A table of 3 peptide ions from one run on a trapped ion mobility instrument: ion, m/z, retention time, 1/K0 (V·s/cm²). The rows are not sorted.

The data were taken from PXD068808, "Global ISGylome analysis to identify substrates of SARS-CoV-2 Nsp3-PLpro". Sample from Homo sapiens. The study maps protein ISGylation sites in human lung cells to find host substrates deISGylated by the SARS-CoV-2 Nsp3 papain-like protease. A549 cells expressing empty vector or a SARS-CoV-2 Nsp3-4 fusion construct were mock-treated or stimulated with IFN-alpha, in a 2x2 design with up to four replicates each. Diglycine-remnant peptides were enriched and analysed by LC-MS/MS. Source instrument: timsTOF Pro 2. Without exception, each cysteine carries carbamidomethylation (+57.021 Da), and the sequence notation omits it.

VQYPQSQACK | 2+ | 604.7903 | 19.1 min | 0.869
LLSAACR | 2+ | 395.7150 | 20.6 min | 0.721
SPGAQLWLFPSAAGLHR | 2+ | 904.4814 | 43.9 min | 1.095